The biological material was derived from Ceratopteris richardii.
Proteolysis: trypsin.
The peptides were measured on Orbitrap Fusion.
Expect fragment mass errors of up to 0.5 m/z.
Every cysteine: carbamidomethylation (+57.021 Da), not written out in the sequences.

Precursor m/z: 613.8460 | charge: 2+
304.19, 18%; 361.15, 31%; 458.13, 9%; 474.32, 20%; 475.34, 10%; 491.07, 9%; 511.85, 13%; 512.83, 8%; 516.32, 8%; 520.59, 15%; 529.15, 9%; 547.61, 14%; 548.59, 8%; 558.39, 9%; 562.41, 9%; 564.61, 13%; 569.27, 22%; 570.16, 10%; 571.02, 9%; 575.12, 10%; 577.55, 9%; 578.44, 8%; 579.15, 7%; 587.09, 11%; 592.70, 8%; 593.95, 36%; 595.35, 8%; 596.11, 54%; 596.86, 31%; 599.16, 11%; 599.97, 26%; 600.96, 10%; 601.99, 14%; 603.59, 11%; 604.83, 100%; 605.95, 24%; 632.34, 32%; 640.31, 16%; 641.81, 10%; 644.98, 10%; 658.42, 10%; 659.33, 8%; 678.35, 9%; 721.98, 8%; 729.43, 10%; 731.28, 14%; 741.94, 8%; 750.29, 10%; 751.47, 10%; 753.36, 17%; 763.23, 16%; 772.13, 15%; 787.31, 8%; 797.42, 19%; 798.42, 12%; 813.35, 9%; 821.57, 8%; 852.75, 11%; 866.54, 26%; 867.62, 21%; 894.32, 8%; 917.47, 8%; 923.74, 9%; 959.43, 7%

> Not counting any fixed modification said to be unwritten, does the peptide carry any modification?
No, there is none to report.

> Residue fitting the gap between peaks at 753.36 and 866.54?
The peaks are 113.18 apart, matching leucine or isoleucine (L/I) with residue mass 113.08.

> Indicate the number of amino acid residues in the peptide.
Residues: 14.

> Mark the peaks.
* 304.19 = y2
* 361.15 = y3
* 474.32 = y4
* 658.42 = y6
* 729.43 = y7
* 569.27 = b8
* 640.31 = b9
* 753.36 = b10
* 866.54 = b11
* 604.83 = prec-H2O 2+
* 570.16 = b8 isotope

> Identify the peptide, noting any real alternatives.
1) AAAAAAAAALIGER | near certain